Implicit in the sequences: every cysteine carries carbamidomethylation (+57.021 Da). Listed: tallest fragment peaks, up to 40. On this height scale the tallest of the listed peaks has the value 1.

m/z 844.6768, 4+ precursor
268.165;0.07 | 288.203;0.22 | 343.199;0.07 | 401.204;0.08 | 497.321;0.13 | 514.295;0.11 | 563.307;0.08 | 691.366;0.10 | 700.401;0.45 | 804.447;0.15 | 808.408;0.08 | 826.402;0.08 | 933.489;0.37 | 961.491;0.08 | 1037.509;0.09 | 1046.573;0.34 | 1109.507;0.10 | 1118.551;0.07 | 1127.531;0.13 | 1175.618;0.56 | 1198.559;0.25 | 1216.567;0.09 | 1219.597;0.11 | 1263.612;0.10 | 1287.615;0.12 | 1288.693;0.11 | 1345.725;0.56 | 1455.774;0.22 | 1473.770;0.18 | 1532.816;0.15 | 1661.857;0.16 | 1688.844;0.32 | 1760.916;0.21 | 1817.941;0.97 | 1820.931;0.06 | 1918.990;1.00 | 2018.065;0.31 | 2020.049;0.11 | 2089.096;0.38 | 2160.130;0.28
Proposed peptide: ATLDIDEQGTTAAAVTGVEIRPTSYDPLS(fo)DLK (less likely)
Ions assigned: y6 = 700.401 | y11 = 1263.612 | y13 = 1532.816 | y14 = 1661.857 | y15 = 1760.916 | y16 = 1817.941 | y17 = 1918.990 | y18 = 2018.065 | y19 = 2089.096 | y20 = 2160.130 | b4 = 401.204 | b5 = 514.295 | b12 = 1216.567 | b13 = 1287.615 | b3-18 = 268.165 | b11-18 = 1127.531 | b12-18 = 1198.559 | internal AAVT = 343.199

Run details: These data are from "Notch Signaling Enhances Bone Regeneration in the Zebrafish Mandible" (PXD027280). Source organism: Danio rerio. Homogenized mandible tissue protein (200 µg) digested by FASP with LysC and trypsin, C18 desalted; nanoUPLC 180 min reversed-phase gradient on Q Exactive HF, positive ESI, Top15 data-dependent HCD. The protein sample was treated with trypsin for digestion. The data come from Q Exactive HF. Multiply charged fragments may be listed at their singly charged m/z, since the data were charge-deconvoluted.